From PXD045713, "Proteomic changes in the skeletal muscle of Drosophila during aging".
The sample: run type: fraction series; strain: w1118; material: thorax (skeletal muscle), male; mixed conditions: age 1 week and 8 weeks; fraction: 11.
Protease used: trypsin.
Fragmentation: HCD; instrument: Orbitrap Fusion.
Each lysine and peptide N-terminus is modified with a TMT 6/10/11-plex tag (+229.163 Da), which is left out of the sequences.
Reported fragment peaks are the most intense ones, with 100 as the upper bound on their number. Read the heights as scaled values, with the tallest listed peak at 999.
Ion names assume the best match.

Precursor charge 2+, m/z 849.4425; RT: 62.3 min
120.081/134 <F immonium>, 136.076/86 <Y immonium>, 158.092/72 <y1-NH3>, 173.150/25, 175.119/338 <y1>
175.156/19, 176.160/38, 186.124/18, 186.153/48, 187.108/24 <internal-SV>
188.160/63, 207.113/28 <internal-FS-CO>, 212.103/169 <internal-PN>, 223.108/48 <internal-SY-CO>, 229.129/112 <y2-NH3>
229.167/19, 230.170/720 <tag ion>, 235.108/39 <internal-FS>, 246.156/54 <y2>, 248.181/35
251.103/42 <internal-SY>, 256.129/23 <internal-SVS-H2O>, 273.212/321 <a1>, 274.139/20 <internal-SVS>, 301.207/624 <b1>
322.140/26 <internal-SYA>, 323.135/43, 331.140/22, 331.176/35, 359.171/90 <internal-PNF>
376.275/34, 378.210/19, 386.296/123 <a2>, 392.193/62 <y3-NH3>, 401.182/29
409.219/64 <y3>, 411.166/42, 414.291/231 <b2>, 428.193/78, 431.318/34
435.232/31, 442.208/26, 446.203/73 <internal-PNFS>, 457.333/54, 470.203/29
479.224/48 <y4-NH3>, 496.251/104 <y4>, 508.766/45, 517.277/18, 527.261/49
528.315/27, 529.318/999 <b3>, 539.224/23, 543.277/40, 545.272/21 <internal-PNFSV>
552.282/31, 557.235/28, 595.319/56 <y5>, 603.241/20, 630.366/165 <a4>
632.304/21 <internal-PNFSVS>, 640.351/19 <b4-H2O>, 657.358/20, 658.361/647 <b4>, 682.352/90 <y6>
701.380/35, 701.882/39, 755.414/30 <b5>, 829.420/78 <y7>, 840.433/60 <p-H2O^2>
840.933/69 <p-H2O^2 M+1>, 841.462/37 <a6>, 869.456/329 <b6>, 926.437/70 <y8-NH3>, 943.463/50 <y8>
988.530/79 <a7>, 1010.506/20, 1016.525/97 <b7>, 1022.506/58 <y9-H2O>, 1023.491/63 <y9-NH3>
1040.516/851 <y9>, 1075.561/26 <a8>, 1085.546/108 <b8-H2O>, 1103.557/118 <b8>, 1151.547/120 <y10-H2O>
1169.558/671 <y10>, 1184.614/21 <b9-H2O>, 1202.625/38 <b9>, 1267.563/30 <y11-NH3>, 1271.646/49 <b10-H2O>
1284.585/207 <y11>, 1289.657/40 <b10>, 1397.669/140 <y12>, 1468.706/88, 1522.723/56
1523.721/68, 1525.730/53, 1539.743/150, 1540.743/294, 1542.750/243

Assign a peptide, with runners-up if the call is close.
AIDEPNFSVSYAR (prob. 0.99)